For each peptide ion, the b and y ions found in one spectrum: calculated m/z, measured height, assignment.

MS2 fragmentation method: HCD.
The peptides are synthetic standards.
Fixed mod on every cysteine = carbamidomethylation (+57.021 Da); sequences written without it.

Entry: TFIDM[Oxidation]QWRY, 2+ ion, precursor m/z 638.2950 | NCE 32
182.081	8	y1
249.123	89	b2
338.182	25	y2
362.207	4	b3
400.181	4	y5^2
457.695	4	y6^2
477.234	5	b4
514.237	5	y7^2
524.262	24	y3
587.771	3	y8^2
652.320	24	y4
752.328	3	b6
799.356	34	y5
914.383	100	y6
1027.467	90	y7
1174.535	4	y8

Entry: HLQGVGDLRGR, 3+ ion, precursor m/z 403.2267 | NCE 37
175.119	13	y1
194.624	2	y3^2
232.140	17	y2
251.166	100	y4^2
308.680	2	y5^2
337.191	2	y6^2
379.209	1	b3
386.725	2	y7^2
415.236	8	y8^2
436.230	4	b4
479.265	14	y9^2
501.326	8	y4
517.281	3	b10^2
535.807	12	y10^2
616.353	2	y5
673.374	7	y6
707.347	2	b7
772.442	1	y7
829.464	4	y8

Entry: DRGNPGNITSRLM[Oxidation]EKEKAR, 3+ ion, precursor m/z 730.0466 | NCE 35
175.119	100	y1
246.156	10	y2
272.135	17	b2
356.162	7	b7^2
374.251	30	y3
443.200	14	b4
463.228	4	b9^2
503.294	4	y4
584.794	15	b11^2
631.389	15	y5
641.337	7	b12^2
682.869	7	y11^2
711.317	21	b7
739.411	5	y12^2
760.431	11	y6
873.470	7	y15^2

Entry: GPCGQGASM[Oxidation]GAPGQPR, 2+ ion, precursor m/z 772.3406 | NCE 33
155.081	12	b2
175.119	5	y1
272.172	36	y2
315.112	30	b3
372.134	10	b4
500.192	14	b5
554.305	100	y5
557.214	4	b6
625.342	7	y6
682.363	27	y7
715.283	5	b8
829.398	7	y8
916.431	24	y9
987.468	12	y10
990.377	8	b11
1044.489	43	y11
1172.548	6	y12
1229.569	22	y13
1389.600	8	y14

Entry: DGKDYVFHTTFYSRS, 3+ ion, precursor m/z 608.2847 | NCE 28
106.050	4	y1
173.056	4	b2
301.151	14	b3
349.183	9	y3
380.685	2	y6^2
413.193	2	b7^2
416.178	25	b4
431.209	2	y7^2
481.722	62	b8^2
499.738	44	y8^2
512.246	31	y4
532.246	36	b9^2
573.272	52	y9^2
582.770	9	b10^2
622.807	16	y10^2
656.304	4	b11^2
659.315	49	y5
678.309	18	b6
704.338	37	y11^2
760.362	88	y6
761.852	100	y12^2
825.378	47	b7
825.899	7	y13^2
854.410	4	y14^2
861.410	99	y7
962.437	4	b8
998.469	15	y8
1145.537	7	y9

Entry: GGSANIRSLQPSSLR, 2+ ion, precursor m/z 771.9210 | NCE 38
175.119	100	y1
202.082	29	b3
273.119	17	b4
288.203	13	y2
375.235	8	y3
387.162	14	b5
462.267	7	y4
492.765	3	b10^2
500.246	10	b6
522.301	5	y9^2
559.320	86	y5
578.844	8	y10^2
635.865	4	y11^2
656.347	20	b7
671.383	6	y12^2
687.378	27	y6
714.900	3	y13^2
743.379	12	b8
800.462	24	y7
856.464	21	b9
887.495	78	y8
984.522	79	b10
1168.607	8	b12
1255.639	14	b13
1368.723	9	b14

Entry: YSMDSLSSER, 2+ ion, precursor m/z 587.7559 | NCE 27
175.119	6	y1
251.103	56	b2
304.162	2	y2
382.143	1	b3
391.194	13	y3
462.708	12	y8^2
478.226	50	y4
497.170	12	b4
506.224	5	y9^2
584.202	3	b5
591.310	25	y5
678.342	59	y6
697.286	1	b6
793.369	90	y7
924.409	100	y8
1011.441	70	y9

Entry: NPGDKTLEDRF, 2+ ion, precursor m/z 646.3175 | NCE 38
166.086	5	y1
212.103	15	b2
269.124	2	b3
322.187	37	y2
384.151	5	b4
437.214	28	y3
454.745	7	y7^2
512.259	5	y8^2
540.770	14	y9^2
563.778	3	b10^2
566.257	20	y4
589.296	100	y10^2
613.294	2	b6
679.341	35	y5
780.389	80	y6
908.484	33	y7
1023.511	21	y8
1080.532	36	y9
1177.585	6	y10

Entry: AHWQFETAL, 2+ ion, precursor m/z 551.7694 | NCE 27
132.102	100	y1
203.139	47	y2
209.103	14	b2
304.187	17	y3
395.183	11	b3
400.180	17	b6^2
450.704	22	b7^2
523.241	26	b4
670.310	33	b5
799.352	46	b6
900.400	57	b7
971.437	62	b8

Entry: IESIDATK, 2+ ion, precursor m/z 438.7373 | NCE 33
147.113	35	y1
243.134	34	b2
248.160	22	y2
319.198	25	y3
434.225	28	y4
547.309	9	y5
634.341	100	y6
763.383	67	y7

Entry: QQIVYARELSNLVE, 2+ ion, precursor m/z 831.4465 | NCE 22
148.060	5	y1
247.129	19	y2
257.124	17	b2
360.213	6	y3
370.208	12	b3
469.277	7	b4
474.256	4	y4
551.306	1	b9^2
561.288	6	y5
594.822	2	b10^2
632.340	3	b5
646.846	1	y11^2
651.844	43	b11^2
674.372	1	y6
703.377	2	b6
703.388	2	y12^2
708.386	100	b12^2
757.920	51	b13^2
803.415	1	y7
859.478	2	b7
959.516	4	y8
988.521	2	b8
1030.553	7	y9
1101.605	11	b9
1188.637	4	b10
1193.616	14	y10
1292.684	11	y11
1302.680	5	b11
1405.769	10	y12
1415.764	6	b12